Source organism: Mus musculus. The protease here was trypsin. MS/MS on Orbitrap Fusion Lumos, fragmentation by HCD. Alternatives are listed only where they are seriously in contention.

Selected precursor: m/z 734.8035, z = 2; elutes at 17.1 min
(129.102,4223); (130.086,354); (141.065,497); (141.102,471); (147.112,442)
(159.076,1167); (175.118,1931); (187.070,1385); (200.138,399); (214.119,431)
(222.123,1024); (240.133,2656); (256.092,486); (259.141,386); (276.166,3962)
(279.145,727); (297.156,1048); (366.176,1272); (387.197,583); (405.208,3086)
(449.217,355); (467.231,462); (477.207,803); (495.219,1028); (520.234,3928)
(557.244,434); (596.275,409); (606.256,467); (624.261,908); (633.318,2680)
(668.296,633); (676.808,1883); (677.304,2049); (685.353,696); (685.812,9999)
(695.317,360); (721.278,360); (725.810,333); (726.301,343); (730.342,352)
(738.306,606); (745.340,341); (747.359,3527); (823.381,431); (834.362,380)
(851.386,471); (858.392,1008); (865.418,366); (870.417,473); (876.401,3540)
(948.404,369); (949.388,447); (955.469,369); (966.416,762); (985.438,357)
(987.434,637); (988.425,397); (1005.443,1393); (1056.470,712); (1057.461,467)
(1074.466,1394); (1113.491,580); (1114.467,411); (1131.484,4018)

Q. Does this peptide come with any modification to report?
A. Yes. Modification entry: cyclisation to pyroglutamate on the N-terminus and phosphorylation on S4.

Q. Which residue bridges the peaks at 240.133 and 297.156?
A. Between the peaks lies a gap of 57.023, matching glycine (G), for which the residue mass is 57.021.

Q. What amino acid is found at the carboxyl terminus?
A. R, that is, arginine.

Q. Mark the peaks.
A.
175.118: y_1
222.123: b_2-H2O
240.133: b_2
259.141: y_2-NH3
276.166: y_2
279.145: b_3-H2O
297.156: b_3
366.176: b_4-H3PO4
387.197: y_3-H2O
405.208: y_3
495.219: b_5-H3PO4
520.234: y_4
624.261: b_6-H3PO4
633.318: y_5
685.812: p-H3PO4(2+)
738.306: b_7-H3PO4
747.359: y_6
851.386: b_8-H3PO4
858.392: y_7-H2O
876.401: y_7
966.416: b_9-H3PO4
987.434: y_8-H2O
988.425: y_8-NH3
1005.443: y_8
1074.466: y_9-H3PO4
1131.484: y_10-H3PO4

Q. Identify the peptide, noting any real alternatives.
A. (-17.03)-QKGS(+79.97)EENLDETR
P(correct): 0.99

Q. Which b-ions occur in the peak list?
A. b2 and b3.

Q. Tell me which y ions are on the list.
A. y1, y2, y3, y4, y5, y6, y7 and y8.